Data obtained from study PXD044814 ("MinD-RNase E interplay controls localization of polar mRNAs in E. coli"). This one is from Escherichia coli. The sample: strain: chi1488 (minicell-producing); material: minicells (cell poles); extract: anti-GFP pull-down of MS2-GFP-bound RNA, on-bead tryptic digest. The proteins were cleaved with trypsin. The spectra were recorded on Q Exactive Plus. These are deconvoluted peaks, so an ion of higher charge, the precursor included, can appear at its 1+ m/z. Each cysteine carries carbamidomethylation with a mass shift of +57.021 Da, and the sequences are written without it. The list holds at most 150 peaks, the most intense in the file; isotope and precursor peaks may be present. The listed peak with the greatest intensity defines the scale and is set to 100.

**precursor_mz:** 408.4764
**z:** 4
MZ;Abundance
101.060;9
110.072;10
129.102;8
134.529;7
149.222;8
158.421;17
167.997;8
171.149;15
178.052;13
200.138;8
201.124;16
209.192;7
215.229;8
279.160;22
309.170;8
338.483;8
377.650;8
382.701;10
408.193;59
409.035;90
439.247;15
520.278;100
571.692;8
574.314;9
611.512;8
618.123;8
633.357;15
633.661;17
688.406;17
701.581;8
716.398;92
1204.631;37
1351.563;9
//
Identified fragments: y(11) 1204.631, a(2) 171.149, y(5) 633.357, y(7)^2 439.247, imm. H 110.072, y(6)^2 382.701, y(10)^2 574.314
Peptide call: VVVEGVGNLMHHIAR
Probability: 90%
Modifications: none; Molecular formula: C71H119N23O19S; Monoisotopic mass: 1629.8773 Da; Error: -0.5 ppm; Matched intensity: 16%; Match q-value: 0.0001; Protein's organism: Escherichia coli